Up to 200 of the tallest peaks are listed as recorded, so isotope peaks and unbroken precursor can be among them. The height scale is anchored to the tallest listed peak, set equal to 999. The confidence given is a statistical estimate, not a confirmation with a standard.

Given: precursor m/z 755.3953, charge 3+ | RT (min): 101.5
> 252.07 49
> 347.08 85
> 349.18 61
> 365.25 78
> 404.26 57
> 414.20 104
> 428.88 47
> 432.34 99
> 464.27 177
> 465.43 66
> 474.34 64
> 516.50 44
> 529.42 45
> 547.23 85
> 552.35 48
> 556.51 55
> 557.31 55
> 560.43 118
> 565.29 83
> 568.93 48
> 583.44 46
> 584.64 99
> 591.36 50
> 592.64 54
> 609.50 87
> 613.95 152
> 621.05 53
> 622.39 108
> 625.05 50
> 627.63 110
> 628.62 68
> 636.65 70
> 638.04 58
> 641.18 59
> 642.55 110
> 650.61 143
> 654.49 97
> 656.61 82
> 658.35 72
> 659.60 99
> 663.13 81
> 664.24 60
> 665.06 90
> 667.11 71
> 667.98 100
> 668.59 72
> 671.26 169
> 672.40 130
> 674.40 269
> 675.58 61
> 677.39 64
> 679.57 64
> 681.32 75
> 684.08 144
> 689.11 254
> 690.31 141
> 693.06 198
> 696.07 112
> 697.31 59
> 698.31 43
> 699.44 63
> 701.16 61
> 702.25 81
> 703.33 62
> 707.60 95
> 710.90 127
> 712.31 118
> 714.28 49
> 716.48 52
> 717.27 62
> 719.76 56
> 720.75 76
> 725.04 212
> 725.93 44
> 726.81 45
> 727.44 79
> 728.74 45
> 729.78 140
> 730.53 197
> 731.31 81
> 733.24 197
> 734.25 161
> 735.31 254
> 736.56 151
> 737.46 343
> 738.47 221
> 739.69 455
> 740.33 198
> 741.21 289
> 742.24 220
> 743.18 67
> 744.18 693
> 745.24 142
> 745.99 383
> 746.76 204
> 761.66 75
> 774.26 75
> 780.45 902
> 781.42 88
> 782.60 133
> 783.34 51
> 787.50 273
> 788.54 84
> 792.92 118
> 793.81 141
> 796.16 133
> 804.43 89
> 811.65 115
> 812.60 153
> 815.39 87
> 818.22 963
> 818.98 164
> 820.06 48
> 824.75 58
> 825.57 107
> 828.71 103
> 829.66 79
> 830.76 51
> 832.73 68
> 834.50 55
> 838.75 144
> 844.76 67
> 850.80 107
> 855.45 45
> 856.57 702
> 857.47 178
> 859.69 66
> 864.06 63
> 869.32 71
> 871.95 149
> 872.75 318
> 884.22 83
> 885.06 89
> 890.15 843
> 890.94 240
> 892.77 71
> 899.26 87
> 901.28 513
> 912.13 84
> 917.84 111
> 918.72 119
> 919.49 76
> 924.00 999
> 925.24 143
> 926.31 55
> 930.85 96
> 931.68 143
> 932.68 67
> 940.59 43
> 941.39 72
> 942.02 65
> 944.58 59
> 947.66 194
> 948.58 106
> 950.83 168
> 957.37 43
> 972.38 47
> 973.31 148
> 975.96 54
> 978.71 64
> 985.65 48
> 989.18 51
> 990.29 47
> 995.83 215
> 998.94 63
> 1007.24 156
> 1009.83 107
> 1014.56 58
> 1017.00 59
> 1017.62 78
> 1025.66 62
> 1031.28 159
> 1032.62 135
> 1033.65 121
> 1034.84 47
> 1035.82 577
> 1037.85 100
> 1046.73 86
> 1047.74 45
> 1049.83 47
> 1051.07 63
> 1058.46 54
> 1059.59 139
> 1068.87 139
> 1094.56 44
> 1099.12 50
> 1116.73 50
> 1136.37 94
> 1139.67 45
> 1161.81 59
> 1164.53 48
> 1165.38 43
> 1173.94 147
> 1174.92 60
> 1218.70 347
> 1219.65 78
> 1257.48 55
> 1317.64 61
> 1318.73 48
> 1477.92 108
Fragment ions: y4 at 404.26; y5 at 560.43; y7 at 818.22; y9 at 1032.62; y11 at 1218.70; y12 at 1317.64; y12^2 at 659.60; y13^2 at 739.69; y14^2 at 796.16; y16^2 at 901.28; y17^2 at 950.83; y18^2 at 1007.24; y19^2 at 1035.82; b2 at 252.07; b3 at 365.25; b4 at 464.27; b6 at 674.40; b7 at 787.50; b8 at 947.66; b9 at 1046.73; b17^2 at 995.83; b18^2 at 1031.28; b19^2 at 1059.59; b4 13C at 465.43; b6 13C at 675.58; b8 13C at 948.58; b9 13C at 1047.74; y11 13C at 1219.65; y12 13C at 1318.73
Leading candidate: [Carbamidomethyl]-HGIVPIIC[Carbamidomethyl]VGETLEEREAGK [fair]; else H[Carbamidomethyl]GIVPIIC[Carbamidomethyl]VGETLEEREAGK [speculative]
Protein's organism: Bacillus subtilis

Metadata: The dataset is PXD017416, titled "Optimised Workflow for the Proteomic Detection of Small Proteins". This sample is of Bacillus subtilis subsp. subtilis str. 168 origin. Sample details: strain: 168 trp+; material: cells; extract: Lys-C digest; method: LTQ Orbitrap Elite, CID. Which fragmentation method? CID. The fragment scans are low resolution (about ±0.5 m/z).